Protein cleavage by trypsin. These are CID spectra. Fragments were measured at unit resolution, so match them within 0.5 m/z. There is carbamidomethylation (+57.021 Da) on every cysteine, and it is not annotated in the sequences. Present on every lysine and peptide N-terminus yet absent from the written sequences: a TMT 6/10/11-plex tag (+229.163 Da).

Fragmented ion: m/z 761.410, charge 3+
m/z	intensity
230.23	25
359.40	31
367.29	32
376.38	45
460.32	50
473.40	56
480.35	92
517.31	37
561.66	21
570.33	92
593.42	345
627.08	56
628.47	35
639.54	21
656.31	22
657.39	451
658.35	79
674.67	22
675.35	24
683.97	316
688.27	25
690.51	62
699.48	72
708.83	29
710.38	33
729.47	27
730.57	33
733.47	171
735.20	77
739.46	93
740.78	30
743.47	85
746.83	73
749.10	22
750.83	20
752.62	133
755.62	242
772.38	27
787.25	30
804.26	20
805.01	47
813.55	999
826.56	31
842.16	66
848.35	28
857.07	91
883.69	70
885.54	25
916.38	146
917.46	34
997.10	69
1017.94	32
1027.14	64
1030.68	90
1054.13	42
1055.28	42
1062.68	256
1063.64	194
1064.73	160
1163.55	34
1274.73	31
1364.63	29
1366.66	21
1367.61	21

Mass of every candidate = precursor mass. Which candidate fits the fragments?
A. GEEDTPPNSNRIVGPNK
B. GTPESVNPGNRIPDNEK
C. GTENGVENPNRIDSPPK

Best fit: C
For the b and y ions, the match counts are 3 for A, 2 for B and 20 for C.

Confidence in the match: 99%
Fragment assignments: 376.38: y1+, 473.40: y2+, 570.33: y3+, 657.39: y4+, 772.38: y5+, 885.54: y6+, 627.08: y9++, 1366.66: y10+, 683.97: y10++, 826.56: y13++, 883.69: y14++, 517.31: b3+, 688.27: b5+, 787.25: b6+, 916.38: b7+, 1030.68: b8+, 699.48: b11++, 813.55: b13++, 857.07: b14++, 739.46: y11-H2O++, 658.35: y4+ isotope, 917.46: b7+ isotope, 1367.61: y10+ isotope